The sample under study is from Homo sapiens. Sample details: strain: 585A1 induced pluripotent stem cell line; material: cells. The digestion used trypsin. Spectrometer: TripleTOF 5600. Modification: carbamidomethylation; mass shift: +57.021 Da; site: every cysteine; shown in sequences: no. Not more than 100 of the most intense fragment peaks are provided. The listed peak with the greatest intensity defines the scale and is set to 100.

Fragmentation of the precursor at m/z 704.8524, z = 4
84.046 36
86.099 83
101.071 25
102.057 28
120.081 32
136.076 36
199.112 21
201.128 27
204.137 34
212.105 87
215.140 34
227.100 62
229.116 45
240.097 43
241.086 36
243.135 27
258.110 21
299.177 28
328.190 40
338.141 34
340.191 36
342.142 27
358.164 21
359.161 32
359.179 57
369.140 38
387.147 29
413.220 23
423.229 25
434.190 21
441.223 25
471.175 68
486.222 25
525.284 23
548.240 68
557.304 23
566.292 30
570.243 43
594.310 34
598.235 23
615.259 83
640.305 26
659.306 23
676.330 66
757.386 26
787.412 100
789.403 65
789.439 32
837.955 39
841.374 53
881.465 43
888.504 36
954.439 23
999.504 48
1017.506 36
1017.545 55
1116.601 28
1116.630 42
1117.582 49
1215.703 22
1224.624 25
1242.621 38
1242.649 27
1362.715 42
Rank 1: VEEQEPELTSTPNFVVEVIKNDDGK
ID confidence: near certain, 99%
PTMs: none | Monoisotopic mass: 2815.3763 Da | Mass error: +1.5 ppm | Matched intensity: 46% | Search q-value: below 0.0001 | Precursor neutral mass: 2815.380 Da | Order not shown by the fragments: V1-E2, P6-E7, S10-T11, P12-N13, F14-V15, E17-V18, G24-K25
Peak annotations:
- 787.412: y14++
- 86.099: imm L/I
- 615.259: b5
- 548.240: y5
- 676.330: y6
- 789.403: y7
- 841.374: b7
- 999.504: y9-H2O
- 229.116: b2
- 881.465: y16++
- 1362.715: y12
- 328.190: int. VVE
- 340.191: int. PEL
- 1017.506: y9
- 84.046: imm E-H2O
- 204.137: y2
- 120.081: imm F
- 102.057: imm E
- 1116.601: y10
- 101.071: imm Q
- 486.222: b4
- 525.284: y14+++
- 598.235: b5-NH3
- 954.439: b8
- 659.306: y6-NH3
- 434.190: y4
- 358.164: b3